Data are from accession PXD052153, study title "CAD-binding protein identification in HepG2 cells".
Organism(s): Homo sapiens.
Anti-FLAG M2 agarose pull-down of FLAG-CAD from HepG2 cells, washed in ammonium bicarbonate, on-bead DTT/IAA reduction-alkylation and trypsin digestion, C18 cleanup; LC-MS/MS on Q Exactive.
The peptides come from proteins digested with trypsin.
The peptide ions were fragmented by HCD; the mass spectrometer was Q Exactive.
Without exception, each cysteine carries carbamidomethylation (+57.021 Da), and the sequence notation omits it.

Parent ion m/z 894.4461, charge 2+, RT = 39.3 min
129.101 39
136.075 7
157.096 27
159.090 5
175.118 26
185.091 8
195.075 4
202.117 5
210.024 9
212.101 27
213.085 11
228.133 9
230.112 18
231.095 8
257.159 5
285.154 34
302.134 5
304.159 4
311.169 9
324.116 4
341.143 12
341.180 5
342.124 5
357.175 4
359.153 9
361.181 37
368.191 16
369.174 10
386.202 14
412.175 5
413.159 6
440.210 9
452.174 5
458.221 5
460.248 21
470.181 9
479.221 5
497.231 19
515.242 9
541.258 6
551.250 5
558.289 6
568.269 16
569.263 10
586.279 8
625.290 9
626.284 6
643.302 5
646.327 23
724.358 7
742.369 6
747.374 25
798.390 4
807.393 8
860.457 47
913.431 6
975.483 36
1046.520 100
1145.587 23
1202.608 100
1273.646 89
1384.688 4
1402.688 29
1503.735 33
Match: GVQTEAGVADLTWVGER
P(correct): 0.99
Modifications: none | Molecular formula: C77H122N22O27 | Monoisotopic mass: 1786.8850 Da | Precursor mass error: -4.1 ppm | Matched intensity: 88% | Protein match: Methylosome protein WDR77 (WDR77, Q9BQA1) | Protein's organism: Homo sapiens | Specificity: one end was not made by the enzyme
Peak assignments:
- 175.118: y1+
- 304.159: y2+
- 361.181: y3+
- 460.248: y4+
- 646.327: y5+
- 747.374: y6+
- 860.457: y7+
- 975.483: y8+
- 1046.520: y9+
- 1145.587: y10+
- 1202.608: y11+
- 1273.646: y12+
- 1402.688: y13+
- 1503.735: y14+
- 157.096: b2+
- 285.154: b3+
- 386.202: b4+
- 515.242: b5+
- 586.279: b6+
- 643.302: b7+
- 742.369: b8+
- 1384.688: y13-H2O+
- 807.393: y15-H2O++
- 368.191: b4-H2O+
- 369.174: b4-NH3+
- 497.231: b5-H2O+
- 568.269: b6-H2O+
- 625.290: b7-H2O+
- 724.358: b8-H2O+
- 129.101: a2+
- 257.159: a3+
- 558.289: a6+
- 202.117: QT-CO internal
- 212.101: QT-H2O internal
- 213.085: TE-H2O internal
- 228.133: VQ internal
- 230.112: QT internal
- 231.095: TE internal
- 302.134: TEA internal
- 341.143: QTE-H2O internal
- 357.175: EAGV internal
- 359.153: QTE internal
- 458.221: VQTE internal
- 159.090: imm(W)